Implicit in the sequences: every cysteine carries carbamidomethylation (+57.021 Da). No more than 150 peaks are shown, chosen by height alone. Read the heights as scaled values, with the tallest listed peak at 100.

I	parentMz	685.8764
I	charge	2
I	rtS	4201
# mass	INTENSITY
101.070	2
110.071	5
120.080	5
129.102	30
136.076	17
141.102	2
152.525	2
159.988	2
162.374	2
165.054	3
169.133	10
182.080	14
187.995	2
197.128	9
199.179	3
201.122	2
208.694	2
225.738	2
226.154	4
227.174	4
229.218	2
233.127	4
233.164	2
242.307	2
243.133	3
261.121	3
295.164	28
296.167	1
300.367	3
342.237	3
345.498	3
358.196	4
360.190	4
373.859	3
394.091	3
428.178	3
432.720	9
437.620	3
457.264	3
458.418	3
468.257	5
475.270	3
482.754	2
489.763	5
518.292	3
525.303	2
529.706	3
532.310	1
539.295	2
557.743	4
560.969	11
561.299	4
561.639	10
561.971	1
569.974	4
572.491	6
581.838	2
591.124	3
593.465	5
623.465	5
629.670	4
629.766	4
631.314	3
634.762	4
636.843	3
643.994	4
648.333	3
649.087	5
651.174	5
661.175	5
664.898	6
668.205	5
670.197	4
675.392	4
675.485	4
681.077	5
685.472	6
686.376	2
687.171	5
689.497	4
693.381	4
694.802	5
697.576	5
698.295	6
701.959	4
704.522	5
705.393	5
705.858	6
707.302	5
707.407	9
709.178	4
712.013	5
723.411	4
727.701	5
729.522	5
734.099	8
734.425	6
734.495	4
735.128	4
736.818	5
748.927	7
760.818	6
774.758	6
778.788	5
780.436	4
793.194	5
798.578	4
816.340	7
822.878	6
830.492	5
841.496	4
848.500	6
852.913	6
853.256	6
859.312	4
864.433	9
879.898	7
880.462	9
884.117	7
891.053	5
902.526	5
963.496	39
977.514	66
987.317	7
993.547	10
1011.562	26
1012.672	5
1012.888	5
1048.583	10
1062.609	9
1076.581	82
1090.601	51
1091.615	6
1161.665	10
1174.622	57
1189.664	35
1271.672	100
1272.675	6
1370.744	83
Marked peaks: y(1) +Y 182.080 | y(2) +L 295.164 | y(7) 848.500 | y(8) +Y 1011.562 | y(9) +Y 1174.622 | y(10) +P 1271.672 | b(2) +VP 197.128 | b(3) +Y 360.190 | b(8) 963.496 | b(9) +I 1076.581 | b(10) +L 1189.664 | a(2) 169.133 | a(9) 1048.583 | a(10) 1161.665 | precursor 1370.744 | imm Y 136.076 | y(2) 13C 296.167 | y(10) 13C 1272.675
Putative IDs:
1) VPYYNRGLILY	confident, 99%
PTMs: none
Calculated monoisotopic mass: 1369.7394 Da
Precursor error: -0.9 ppm
Bonds covered: 7 of 10
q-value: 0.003
Residues the ladder does not order: N5-L8

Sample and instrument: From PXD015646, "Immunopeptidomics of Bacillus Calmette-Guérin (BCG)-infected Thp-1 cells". There was no protease digestion in this experiment. Run on Orbitrap Fusion Lumos.